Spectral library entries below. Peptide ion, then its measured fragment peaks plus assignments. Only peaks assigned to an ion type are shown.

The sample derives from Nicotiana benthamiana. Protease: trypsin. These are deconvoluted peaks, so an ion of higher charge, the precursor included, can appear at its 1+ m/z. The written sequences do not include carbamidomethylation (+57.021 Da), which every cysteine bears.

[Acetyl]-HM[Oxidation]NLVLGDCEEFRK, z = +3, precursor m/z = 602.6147
{102.055, 16} <immonium E>
{120.081, 14} <immonium F>
{129.102, 22} <y1-H2O>
{133.043, 12} <immonium C(cam)>
{147.113, 12} <y1>
{152.082, 19} <a1>
{180.077, 10} <b1>
{277.623, 12} <b4++>
{286.140, 8} <int(LGD)>
{441.154, 25} <b3>
{450.281, 14} <y3>
{490.240, 18} <b4-CH4SO>
{526.244, 18} <a4>
{536.226, 9} <b4-H2O>
{554.237, 46} <b4>
{579.324, 19} <y4>
{589.308, 14} <b5-CH4SO>
{653.306, 62} <b5>
{708.366, 20} <y5>
{868.397, 61} <y6>
{983.423, 26} <y7>
{1040.444, 100} <y8>
{1153.528, 67} <y9>
{1252.592, 10} <y10>
How sure: 90%

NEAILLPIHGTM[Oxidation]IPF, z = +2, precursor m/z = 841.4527
{102.055, 3} <immonium E>
{110.071, 4} <immonium H>
{120.081, 6} <immonium F>
{185.128, 2} <int(AI)>
{199.180, 3} <int(IL-CO)>
{216.098, 9} <a2>
{226.082, 5} <b2-H2O>
{227.175, 6} <int(IL)>
{244.093, 50} <b2>
{263.139, 100} <y2>
{287.135, 2} <a3>
{297.120, 3} <b3-H2O>
{298.103, 3} <b3-NH3>
{298.213, 2} <int(AIL)>
{315.130, 68} <b3>
{376.223, 3} <y3>
{400.219, 3} <a4>
{411.187, 5} <b4-NH3>
{428.214, 33} <b4>
{506.270, 2} <int(PIHGT)>
{524.271, 7} <b5-NH3>
{541.298, 14} <b5>
{637.357, 3} <b6-NH3>
{653.308, 12} <int(PIHGTM[Oxidation])>
{654.382, 6} <b6>
{818.385, 6} <y7>
{964.530, 9} <y9-CH4SO>
{1028.521, 41} <y9>
{1077.602, 4} <y10-CH4SO>
{1141.607, 20} <y10>
{1190.696, 6} <y11-CH4SO>
{1242.683, 3} <b12-CH4SO>
{1254.691, 25} <y11>
{1306.680, 17} <b12>
{1355.768, 8} <b13-CH4SO>
{1367.776, 8} <y12>
{1391.768, 13} <a13>
{1419.765, 33} <b13>
{1438.815, 5} <y13>
How sure: 98%